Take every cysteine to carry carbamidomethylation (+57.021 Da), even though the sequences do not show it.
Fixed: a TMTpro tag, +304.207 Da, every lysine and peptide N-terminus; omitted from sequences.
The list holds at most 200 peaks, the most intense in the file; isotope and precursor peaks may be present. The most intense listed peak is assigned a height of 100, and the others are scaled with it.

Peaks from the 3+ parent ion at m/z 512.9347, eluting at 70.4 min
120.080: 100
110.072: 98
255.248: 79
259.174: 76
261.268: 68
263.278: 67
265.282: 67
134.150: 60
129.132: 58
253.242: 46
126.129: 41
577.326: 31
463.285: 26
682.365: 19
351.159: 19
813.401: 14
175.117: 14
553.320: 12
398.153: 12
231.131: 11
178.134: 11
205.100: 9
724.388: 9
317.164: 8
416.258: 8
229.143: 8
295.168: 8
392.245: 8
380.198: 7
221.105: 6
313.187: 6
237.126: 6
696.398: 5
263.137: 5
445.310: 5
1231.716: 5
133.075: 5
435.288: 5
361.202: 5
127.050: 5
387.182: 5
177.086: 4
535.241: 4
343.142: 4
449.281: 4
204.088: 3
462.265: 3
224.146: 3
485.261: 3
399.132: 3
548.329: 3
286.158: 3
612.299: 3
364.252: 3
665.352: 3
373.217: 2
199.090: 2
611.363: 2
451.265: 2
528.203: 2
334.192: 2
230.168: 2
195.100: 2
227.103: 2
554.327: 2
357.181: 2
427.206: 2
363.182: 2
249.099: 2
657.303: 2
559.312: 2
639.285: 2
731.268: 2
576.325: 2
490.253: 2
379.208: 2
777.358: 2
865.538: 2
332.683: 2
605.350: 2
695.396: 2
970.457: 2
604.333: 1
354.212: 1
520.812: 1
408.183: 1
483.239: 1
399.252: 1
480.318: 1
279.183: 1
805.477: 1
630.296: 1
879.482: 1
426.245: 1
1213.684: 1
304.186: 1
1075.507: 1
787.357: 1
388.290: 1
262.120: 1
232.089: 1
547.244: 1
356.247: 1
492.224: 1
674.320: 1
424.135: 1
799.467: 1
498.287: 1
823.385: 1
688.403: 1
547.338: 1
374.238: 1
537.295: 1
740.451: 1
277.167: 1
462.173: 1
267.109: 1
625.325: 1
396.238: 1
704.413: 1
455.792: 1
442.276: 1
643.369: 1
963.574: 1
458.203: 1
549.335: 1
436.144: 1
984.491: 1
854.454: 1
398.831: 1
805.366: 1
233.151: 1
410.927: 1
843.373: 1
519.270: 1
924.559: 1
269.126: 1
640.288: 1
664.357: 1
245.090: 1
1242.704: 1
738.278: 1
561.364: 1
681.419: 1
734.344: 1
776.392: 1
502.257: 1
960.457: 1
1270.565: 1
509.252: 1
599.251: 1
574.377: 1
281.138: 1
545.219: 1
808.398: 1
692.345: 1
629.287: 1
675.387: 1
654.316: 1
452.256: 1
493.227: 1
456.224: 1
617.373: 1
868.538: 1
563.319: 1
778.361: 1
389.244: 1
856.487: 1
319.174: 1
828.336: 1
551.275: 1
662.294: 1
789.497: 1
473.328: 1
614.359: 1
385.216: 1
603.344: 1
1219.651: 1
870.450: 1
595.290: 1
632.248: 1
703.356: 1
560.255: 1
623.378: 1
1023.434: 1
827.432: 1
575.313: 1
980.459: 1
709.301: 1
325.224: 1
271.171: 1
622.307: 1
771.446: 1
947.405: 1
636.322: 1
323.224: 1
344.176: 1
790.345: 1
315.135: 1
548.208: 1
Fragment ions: 175.117 y1, 416.258 y3, 553.320 y4, 277.167 y4++, 682.365 y5, 813.401 y6, 960.457 y7, 392.245 b1, 463.285 b2, 577.326 b3, 724.388 b4, 984.491 b6, 664.357 y5-H2O, 332.683 y5-H2O++, 559.312 b3-H2O, 364.252 a1, 435.288 a2, 696.398 a4, 379.208 int HIQ, 545.219 int FMEH, 110.072 H immonium, 120.080 F immonium, 126.129 tag reporter, 129.132 tag reporter, 134.150 tag reporter, 554.327 y4 iso1
Match: SANFMEHIQR
Probability correct: 99%
Molecular formula: C60[13C]7H106N18[15N]2O19S
Precursor error: -1.1 ppm
Bonds covered: 8 of 9
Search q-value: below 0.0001
Neutral mass: 1535.782 Da

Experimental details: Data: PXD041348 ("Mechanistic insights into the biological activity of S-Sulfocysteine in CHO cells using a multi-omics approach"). Organism: Cricetulus griseus. Conditions of this sample: run type: fraction series; strain: CHO-K1 GS; material: cells; extract: tryptic peptides, high pH reversed-phase fraction; fraction: fraction 3. Proteins were proteolysed with trypsin. Spectra from timsTOF Pro.